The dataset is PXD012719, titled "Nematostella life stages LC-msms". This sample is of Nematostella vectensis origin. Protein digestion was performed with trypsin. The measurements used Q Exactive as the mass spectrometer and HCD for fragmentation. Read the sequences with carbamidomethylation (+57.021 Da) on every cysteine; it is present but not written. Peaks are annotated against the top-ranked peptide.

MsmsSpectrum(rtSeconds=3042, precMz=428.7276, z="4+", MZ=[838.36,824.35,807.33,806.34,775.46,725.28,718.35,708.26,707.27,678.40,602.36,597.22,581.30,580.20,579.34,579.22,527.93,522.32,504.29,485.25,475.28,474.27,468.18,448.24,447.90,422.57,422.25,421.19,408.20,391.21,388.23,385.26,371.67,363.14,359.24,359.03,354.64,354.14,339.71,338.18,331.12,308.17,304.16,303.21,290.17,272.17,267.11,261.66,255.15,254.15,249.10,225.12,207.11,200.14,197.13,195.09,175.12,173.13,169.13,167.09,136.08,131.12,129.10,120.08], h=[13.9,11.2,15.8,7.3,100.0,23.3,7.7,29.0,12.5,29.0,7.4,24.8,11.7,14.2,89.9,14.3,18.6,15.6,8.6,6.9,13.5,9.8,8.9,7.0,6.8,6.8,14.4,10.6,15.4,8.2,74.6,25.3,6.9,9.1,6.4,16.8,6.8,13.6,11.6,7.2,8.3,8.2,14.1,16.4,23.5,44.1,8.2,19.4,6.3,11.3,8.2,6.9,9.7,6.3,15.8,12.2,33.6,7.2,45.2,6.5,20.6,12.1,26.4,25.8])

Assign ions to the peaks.
175.12 [y1] | 272.17 [y2] | 385.26 [y3] | 522.32 [y4] | 261.66 [y4++] | 579.34 [y5] | 290.17 [y5++] | 678.40 [y6] | 339.71 [y6++] | 775.46 [y7] | 388.23 [y7++] | 447.90 [y12+++] | 838.36 [b7] | 255.15 [y2-NH3] | 225.12 [b2-NH3] | 167.09 [int. GH-CO] | 169.13 [int. VP-CO] | 195.09 [int. GH] | 197.13 [int. VP] | 249.10 [int. EH-H2O] | 254.15 [int. PVG] | 267.11 [int. EH] | 308.17 [int. GHI] | 331.12 [int. SDQ] | 354.14 [int. EHS] | 391.21 [int. PVGH] | 468.18 [int. HSDQ] | 504.29 [int. PVGHI] | 448.24 [y12+++ M+1]

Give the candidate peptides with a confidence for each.
IQEHSDQVPVGHIPR
Confidence: secure, 99%
Other contenders: nothing close

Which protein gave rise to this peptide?
DNA replication licensing factor MCM7 (MCM7, A7SEF9), residues 236 to 250.

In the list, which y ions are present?
y1, y2, y3, y4, y5, y6, y7 and y12.